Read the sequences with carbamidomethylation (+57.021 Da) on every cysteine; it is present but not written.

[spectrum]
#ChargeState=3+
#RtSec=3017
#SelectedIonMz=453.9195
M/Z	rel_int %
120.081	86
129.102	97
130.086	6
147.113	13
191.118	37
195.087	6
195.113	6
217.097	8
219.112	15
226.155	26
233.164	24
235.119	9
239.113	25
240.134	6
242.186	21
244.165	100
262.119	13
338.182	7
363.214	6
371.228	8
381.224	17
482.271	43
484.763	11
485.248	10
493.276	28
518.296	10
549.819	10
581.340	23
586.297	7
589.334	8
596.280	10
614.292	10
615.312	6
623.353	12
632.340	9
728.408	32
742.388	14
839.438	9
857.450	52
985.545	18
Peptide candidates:
1. [Carbamyl]-AFLKEFVTHPK (99%)
Mods: carbamylation on the N-terminus; Error: +1.5 ppm; Matched intensity: 87%; Bonds covered: 10 of 10; Source protein: Cytosol aminopeptidase (LAP3, P28838); Organism: Homo sapiens; Measured neutral mass: 1358.737 Da; Order not fixed by the main ion series: none
Peaks accounted for:
ion	m/z
y2	244.165
y1-18	129.102
imm(F)	120.081
y7	857.450
y4	482.271
y3^2	191.118
y6	728.408
y8^2	493.276
y2-18	226.155
int(TH)	239.113
y5	581.340
int(LK)	242.186
y8	985.545
y3	381.224
b2	262.119
y1	147.113
y10^2	623.353
y8-17^2	484.763
int(FLKE)	518.296
y9^2	549.819
int(FVTH)	485.248
int(HP)	235.119
b5	632.340
y7-18	839.438
int(LKE)	371.228
int(VTH)	338.182
b5-17	615.312
y1-17	130.086
y3-18	363.214

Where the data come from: Taxon: Homo sapiens. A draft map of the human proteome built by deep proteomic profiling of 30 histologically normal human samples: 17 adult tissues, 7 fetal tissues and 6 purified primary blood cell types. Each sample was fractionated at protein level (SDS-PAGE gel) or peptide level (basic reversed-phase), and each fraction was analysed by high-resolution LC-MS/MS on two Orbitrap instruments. Fragmentation used: HCD.